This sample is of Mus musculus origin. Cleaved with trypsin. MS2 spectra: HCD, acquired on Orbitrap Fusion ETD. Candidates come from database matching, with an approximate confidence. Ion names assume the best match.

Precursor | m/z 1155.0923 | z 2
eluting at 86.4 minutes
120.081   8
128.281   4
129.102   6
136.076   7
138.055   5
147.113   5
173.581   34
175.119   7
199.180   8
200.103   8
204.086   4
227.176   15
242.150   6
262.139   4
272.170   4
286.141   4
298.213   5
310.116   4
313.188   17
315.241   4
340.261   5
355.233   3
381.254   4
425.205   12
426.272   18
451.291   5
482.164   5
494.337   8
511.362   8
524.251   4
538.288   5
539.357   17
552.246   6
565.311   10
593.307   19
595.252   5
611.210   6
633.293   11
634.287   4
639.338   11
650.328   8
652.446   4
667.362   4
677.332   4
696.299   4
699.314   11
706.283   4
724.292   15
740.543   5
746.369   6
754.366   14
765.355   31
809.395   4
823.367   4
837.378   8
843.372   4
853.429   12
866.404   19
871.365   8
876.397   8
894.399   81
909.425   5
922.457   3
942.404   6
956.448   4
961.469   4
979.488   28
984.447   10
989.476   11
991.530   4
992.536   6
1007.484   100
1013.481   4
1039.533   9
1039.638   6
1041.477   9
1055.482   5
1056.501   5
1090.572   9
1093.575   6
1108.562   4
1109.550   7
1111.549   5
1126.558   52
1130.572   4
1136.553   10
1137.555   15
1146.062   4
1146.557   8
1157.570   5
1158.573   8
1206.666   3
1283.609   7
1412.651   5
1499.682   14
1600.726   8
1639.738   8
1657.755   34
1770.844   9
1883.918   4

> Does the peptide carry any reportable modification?
The answer is no.

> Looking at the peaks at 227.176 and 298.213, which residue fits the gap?
The spacing of 71.037 matches alanine (A), whose residue mass is 71.037.

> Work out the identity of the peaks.
147.11 is y1 +K, 262.14 is y2 +D, 425.21 is y3 +Y, 538.29 is y4 +I, 639.34 is y5 +T, 754.37 is y6 +D, 853.43 is y7 +V, 1039.53 is y9 +SV, 1283.61 is y11 +ED, 1412.65 is y12 +E, 1499.68 is y13 +S, 1600.73 is y14 +T, 1657.76 is y15 +G, 1770.84 is y16 +L, 1883.92 is y17 +L, 227.18 is b2 +LL, 298.21 is b3 +A, 426.27 is b4 +Q, 539.36 is b5 +L, 652.45 is b6 +L, 129.10 is y1-18, 1136.55 is y10-18, 633.29 is y11-18(2+), 1639.74 is y15-18, 199.18 is a2, 511.36 is a5, 313.19 is internal LAQ, 355.23 is internal QLL, 136.08 is imm Y

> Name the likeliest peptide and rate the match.
LLAQLLGTSEEDSVVDTIYDK, near certain

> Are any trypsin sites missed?
No.